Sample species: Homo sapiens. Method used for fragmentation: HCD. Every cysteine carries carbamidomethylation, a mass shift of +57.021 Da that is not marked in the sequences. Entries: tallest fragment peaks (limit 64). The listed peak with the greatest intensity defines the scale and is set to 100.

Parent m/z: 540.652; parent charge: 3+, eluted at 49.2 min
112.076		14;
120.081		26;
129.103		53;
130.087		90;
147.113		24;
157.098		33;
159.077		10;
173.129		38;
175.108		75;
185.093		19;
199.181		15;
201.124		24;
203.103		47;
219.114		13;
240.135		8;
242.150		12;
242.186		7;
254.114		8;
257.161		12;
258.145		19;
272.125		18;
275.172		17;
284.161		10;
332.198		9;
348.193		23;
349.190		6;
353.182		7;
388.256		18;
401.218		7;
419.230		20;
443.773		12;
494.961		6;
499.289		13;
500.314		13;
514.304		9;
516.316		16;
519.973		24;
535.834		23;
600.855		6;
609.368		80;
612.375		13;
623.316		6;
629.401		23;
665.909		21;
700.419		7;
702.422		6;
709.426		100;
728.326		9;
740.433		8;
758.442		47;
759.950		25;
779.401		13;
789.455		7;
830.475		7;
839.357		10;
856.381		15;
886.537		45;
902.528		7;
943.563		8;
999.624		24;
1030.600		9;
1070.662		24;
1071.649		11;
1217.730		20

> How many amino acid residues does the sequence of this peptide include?
Number of residues: 14.

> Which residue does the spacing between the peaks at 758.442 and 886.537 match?
A gap of 128.095 fits lysine (K), residue mass 128.095.

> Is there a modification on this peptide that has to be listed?
None to report.

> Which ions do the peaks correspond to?
y1 +K 147.113; y2 +Q 275.172; y3 +L 388.256; y4 +Q 516.316; y5 +I 629.401; y6 +E 758.442; y7 +K 886.537; y7++ 443.773; y8 +L 999.624; y8++ 500.314; y9 +A 1070.662; y9++ 535.834; y10 +F 1217.730; y10++ 609.368; y11++ +I 665.909; y12++ +S 709.426; y13++ +T 759.950; b2 +TT 203.103; y1-H2O 129.103; y1-NH3 130.087; y2-H2O 257.161; y2-NH3 258.145; y4-NH3 499.289; y5-NH3 612.375; y6-H2O 740.433; y10-NH3++ 600.855; y12-H2O++ 700.419; b2-H2O 185.093; b3-H2O 272.125; a2 175.108; internal SI-CO 173.129; internal SI 201.124; internal FA 219.114; internal IQ 242.150; internal LK 242.186; internal IFA 332.198; internal SIF 348.193; internal SIFA 419.230; F immonium 120.081

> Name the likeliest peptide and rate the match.
TTSIFALKEIQLQK
Probability: 99%

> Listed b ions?
b2.